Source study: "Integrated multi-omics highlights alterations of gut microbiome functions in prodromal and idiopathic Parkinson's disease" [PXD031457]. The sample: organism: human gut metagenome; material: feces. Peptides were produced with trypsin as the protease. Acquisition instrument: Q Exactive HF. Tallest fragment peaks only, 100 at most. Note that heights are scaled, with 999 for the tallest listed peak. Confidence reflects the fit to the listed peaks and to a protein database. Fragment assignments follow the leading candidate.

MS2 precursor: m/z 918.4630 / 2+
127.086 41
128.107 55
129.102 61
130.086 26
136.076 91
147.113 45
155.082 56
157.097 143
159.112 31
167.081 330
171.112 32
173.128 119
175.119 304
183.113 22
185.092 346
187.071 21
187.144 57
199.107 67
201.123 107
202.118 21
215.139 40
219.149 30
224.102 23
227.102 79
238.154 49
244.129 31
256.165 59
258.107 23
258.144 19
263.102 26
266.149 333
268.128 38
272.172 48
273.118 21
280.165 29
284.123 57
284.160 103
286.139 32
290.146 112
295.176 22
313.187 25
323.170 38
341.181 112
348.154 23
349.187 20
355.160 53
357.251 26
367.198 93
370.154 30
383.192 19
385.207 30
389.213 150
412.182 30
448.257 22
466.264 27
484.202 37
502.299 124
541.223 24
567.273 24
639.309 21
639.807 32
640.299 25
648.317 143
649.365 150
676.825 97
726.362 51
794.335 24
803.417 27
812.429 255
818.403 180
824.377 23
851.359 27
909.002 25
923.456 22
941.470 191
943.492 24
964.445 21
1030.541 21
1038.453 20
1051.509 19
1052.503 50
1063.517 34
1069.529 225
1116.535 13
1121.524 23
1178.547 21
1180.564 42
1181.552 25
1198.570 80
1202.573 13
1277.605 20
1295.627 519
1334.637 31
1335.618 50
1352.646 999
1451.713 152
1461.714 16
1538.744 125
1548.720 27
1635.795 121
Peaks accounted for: 175.119 -> y1 +R | 290.146 -> y2 +D | 389.213 -> y3 +V | 502.299 -> y4 +I | 649.365 -> y5 +F | 812.429 -> y6 +Y | 941.470 -> y7 +E | 1069.529 -> y8 +Q | 1198.570 -> y9 +E | 1295.627 -> y10 +P | 648.317 -> y10++ | 1352.646 -> y11 +G | 676.825 -> y11++ | 1451.713 -> y12 +V | 726.362 -> y12++ | 1538.744 -> y13 +S | 1635.795 -> y14 +P | 818.403 -> y14++ | 201.123 -> b2 +VT | 385.207 -> b4 +PS | 273.118 -> y2-NH3 | 923.456 -> y7-H2O | 1051.509 -> y8-H2O | 1052.503 -> y8-NH3 | 1180.564 -> y9-H2O | 1181.552 -> y9-NH3 | 1277.605 -> y10-H2O | 639.309 -> y10-H2O++ | 639.807 -> y10-NH3++ | 1335.618 -> y11-NH3 | 183.113 -> b2-H2O | 280.165 -> b3-H2O | 367.198 -> b4-H2O | 466.264 -> b5-H2O | 173.128 -> a2 | 127.086 -> int(GP-CO) | 129.102 -> int(VG-CO) | 155.082 -> int(GP) | 157.097 -> int(VG) | 167.081 -> int(PS-H2O) | 171.112 -> int(TP-CO) | 185.092 -> int(PS) | 199.107 -> int(TP) | 227.102 -> int(PE) | 244.129 -> int(SVG) | 258.107 -> int(EQ) | 266.149 -> int(PSV-H2O) | 268.128 -> int(TPS-H2O) | 284.123 -> int(GPE) | 284.160 -> int(PSV) | 286.139 -> int(TPS) | 341.181 -> int(PSVG) | 355.160 -> int(PEQ) | 383.192 -> int(VGPE) | 412.182 -> int(GPEQ) | 484.202 -> int(PEQE) | 567.273 -> int(PSVGPE) | 794.335 -> int(PEQEYF) | 136.076 -> immonium Y
Proposed peptides:
* VTPSVGPEQEYFIVDR (prob. 0.99)
Mods: none
Error: +0.7 ppm
Intensity explained: 85%
Cleavages seen: 14 of 15
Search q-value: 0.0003
Measured neutral mass: 1834.911 Da